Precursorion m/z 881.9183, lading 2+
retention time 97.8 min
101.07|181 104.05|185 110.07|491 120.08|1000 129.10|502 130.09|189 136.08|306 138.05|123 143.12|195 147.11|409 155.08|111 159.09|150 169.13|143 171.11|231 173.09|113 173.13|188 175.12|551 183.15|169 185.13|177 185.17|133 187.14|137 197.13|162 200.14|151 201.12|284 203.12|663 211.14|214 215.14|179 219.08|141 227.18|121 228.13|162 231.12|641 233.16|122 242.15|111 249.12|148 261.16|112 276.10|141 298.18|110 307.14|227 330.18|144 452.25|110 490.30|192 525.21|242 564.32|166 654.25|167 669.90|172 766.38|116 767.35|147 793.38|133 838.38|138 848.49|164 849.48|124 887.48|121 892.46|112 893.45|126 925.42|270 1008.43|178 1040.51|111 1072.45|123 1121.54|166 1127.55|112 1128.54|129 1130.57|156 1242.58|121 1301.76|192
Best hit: MVVTFLM(ox)SALESMC(cam)K, 99%
Modified residues: oxidation on M7 and carbamidomethylation on C14; Chemical formula: C75H127N17O23S4; Theoretical neutral mass: 1761.8174 Da; Error: +2.7 ppm; Source protein: General transcription factor II-I (GTF2I, P78347); Order not fixed by the main ion series: M1-V2, T4-L6, S12-M13
Peak assignments:
y1 147.11
y2 307.14
y4 525.21
y5 654.25
y6 767.35
y7 838.38
y8 925.42
y9 1072.45
b2 231.12
b3 330.18
y1-H2O 129.10
y1-NH3 130.09
y10-CH4SO 1121.54
a2 203.12
Imm-M 104.05
Imm-F 120.08

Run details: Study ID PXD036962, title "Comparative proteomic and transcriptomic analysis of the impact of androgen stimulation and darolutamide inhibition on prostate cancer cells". The sample comes from Homo sapiens. Conditions of this sample: strain: VCaP; material: prostate cancer cell line. The protease used was trypsin. Spectra from Q Exactive Plus, fragmentation method HCD.